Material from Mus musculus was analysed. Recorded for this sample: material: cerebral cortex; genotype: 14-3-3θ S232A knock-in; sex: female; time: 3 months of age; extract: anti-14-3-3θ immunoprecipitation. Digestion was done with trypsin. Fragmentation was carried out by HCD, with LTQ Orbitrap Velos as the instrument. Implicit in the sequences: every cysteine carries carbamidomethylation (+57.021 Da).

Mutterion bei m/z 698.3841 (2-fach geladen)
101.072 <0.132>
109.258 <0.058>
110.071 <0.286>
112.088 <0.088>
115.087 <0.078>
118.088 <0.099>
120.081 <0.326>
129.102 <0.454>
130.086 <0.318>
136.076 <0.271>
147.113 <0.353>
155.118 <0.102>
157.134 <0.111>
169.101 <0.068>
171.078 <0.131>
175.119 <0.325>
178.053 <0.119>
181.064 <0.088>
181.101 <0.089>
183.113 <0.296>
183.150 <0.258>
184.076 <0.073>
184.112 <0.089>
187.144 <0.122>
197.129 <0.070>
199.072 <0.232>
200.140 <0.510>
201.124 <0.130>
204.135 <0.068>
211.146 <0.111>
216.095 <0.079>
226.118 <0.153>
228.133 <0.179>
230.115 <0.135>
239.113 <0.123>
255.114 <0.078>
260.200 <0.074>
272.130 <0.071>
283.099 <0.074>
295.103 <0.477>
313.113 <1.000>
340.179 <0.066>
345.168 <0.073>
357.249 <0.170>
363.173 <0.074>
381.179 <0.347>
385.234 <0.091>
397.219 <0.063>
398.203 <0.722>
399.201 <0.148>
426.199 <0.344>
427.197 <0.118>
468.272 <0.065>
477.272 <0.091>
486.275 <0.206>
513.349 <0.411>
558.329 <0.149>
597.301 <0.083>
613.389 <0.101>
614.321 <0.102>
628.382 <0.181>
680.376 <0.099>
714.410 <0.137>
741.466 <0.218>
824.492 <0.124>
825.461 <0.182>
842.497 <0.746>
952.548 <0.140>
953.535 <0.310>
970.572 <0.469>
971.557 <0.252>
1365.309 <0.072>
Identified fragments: 147.113 (y1), 260.200 (y2), 357.249 (y3), 513.349 (y4), 628.382 (y5), 741.466 (y6), 842.497 (y7), 970.572 (y8), 199.072 (b2), 313.113 (b3), 426.199 (b4), 129.102 (y1-H2O), 130.086 (y1-NH3), 824.492 (y7-H2O), 952.548 (y8-H2O), 953.535 (y8-NH3), 477.272 (y8-NH3^2+), 181.064 (b2-H2O), 295.103 (b3-H2O), 171.078 (a2), 398.203 (a4), 183.150 (int. PI-CO), 200.140 (int. NI-CO), 211.146 (int. PI), 228.133 (int. NI), 230.115 (int. QT), 101.072 (imm. Q), 112.088 (imm. R-NH3)
Matches:
1. [Gln->pyro-Glu]-QSNIQTLDRPIK (99%)
Modified residues: cyclisation to pyroglutamate on the N-terminus
Explained intensity: 59%
Taxon: Mus musculus
Order not shown by the fragments: Q1-S2